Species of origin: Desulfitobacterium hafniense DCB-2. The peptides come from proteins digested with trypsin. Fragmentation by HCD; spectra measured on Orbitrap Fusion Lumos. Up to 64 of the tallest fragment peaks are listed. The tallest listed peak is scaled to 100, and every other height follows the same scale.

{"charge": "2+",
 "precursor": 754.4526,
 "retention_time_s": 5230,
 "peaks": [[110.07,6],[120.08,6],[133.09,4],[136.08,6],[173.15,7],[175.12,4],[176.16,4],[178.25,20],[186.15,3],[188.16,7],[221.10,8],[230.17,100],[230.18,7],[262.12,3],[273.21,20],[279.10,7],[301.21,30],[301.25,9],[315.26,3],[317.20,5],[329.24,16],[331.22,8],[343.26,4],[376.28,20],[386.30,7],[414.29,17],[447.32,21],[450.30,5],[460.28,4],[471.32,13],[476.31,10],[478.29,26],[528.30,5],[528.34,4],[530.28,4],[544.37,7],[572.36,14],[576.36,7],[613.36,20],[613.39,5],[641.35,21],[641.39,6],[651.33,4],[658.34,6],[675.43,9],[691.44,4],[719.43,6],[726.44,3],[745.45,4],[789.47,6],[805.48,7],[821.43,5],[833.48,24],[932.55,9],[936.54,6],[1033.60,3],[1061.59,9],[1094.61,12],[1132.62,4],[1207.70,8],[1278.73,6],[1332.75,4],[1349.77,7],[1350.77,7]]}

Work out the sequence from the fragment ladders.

The precursor at m/z 754.4526 with charge 2+ has a neutral mass of 1506.891 Da.

Stepping through the y ions from the C-terminus, beginning from water plus a proton (19.018):
y1 376.28: +357.26 = K(+229.16)
y2 447.32: +71.04 = A
y3 576.36: +129.04 = maybe E
y4 675.43: +99.07 = V
y5 789.47: +114.04 = N
y6 936.54: +147.07 = F
y8 1094.61: +158.07 = a gap (could be A + S, or G + T, in either order)
y9 1207.70: +113.09 = L/I
Last y -> MH+ (whole peptide): 300.20 = A with the terminal +229.16

b ladder from the N-terminus, baseline proton = 1.007:
b1 301.21: +300.20 = A with the terminal +229.16
b2 414.29: +113.08 = L/I
b3 471.32: +57.03 = G
b4 572.36: +101.04 = T
b5 719.43: +147.07 = F
b6 833.48: +114.05 = N
b7 932.55: +99.07 = V
b8 1061.59: +129.04 = maybe E
b9 1132.62: +71.03 = A
Gap between the last b ion and the whole peptide (MH+, less water): 357.27 = K(+229.16)

Sequence with mass gaps: [TMT6plex]-ALGTFNV<129.04>AK[TMT6plex]. Each L may be isoleucine.

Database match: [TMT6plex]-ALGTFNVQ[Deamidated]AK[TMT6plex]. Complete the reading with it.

Gap 129.04 -> Q[Deamidated] (129.043)
Its calculated mass is 1506.881 Da, and the precursor gives 1506.891.

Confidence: high, 99%
Ions assigned:
imm F 120.08
tag ion 230.17
a1+ 273.21
b1+ 301.21
y1+ 376.28
a2+ 386.30
b2+ 414.29
y2+ 447.32
b3+ 471.32
a4+ 544.37
b4+ 572.36
y3+ 576.36
y4+ 675.43
a5+ 691.44
b5+ 719.43
parent-H2O++ 745.45
y5+ 789.47
a6+ 805.48
b6+ 833.48
b7+ 932.55
y6+ 936.54
a8+ 1033.60
b8+ 1061.59
y8+ 1094.61
b9+ 1132.62
y9+ 1207.70